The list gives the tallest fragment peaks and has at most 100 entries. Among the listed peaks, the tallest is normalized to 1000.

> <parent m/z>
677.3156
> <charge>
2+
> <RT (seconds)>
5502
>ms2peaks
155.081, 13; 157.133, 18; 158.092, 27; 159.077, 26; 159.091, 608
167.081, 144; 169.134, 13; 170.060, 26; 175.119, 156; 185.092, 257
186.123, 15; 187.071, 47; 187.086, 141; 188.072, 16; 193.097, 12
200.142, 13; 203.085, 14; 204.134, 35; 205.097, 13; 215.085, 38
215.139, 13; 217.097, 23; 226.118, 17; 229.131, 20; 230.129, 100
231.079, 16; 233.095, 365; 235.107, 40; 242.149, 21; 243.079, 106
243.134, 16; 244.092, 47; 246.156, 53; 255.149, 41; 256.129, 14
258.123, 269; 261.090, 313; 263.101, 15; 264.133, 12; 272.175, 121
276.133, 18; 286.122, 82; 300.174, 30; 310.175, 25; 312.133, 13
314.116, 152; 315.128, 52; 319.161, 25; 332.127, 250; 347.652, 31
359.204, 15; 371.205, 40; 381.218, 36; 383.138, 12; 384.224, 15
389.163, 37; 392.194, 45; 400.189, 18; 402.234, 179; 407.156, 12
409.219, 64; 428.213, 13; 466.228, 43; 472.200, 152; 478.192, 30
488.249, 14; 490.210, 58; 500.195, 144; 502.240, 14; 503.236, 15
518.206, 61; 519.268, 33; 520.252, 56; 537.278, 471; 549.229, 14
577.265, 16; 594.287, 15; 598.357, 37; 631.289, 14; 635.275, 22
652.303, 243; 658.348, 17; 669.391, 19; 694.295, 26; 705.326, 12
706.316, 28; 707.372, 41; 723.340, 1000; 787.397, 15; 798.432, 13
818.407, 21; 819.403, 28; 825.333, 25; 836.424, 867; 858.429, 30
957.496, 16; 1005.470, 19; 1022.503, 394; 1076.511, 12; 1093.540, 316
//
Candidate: EMAWIADQYAR
Assignment confidence: 0.99
Close rivals: none found
Modified residues: none
Elemental formula: C60H88N16O18S
Calculated mass: 1352.6183 Da
Cleavages seen: 9 of 10
Source protein: Glutamate dehydrogenase (SPO1743, Q5LSM4)
Protein's organism: Ruegeria pomeroyi
Precursor neutral mass: 1352.617 Da
Fragment annotation: y1-NH3 158.092, internal AD-CO 159.077, imm. W 159.091, y1 175.119, internal AD 187.071, internal AD M+1 188.072, internal MA 203.085, y2-NH3 229.131, internal AW-CO 230.129, a2 233.095, internal YA 235.107, b2-H2O 243.079, internal DQ 244.092, y2 246.156, internal AW 258.123, b2 261.090, b3-H2O 314.116, internal ADQ 315.128, b3 332.127, internal AWI 371.205, internal MAW 389.163, y3-NH3 392.194, internal DQY 407.156, y3 409.219, internal IADQ 428.213, internal ADQY 478.192, a4 490.210, b4-H2O 500.195, b4 518.206, y4-H2O 519.268, y4-NH3 520.252, y4 537.278, b5 631.289, y5-NH3 635.275, y5 652.303, y6-H2O 705.326, y6-NH3 706.316, y6 723.340, y7-H2O 818.407, y7-NH3 819.403, y7 836.424, y8-NH3 1005.470, y8 1022.503, y9-NH3 1076.511, y9 1093.540
Further peaks fit a co-eluting peptide: FDPQMHEAMFEAPVPGTK, 3+, precursor 677.98. Ions: b2 263.101, y4 402.234, y6 598.357, y7 669.391, y8 798.432

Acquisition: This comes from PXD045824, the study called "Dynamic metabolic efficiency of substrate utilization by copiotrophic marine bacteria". The study covers Alteromonas macleodii and Ruegeria pomeroyi DSS-3. Sample conditions: strain: DSS-3; material: cells; medium: acetate. Digestion was done with trypsin. Measurements were performed with Orbitrap Fusion as the instrument.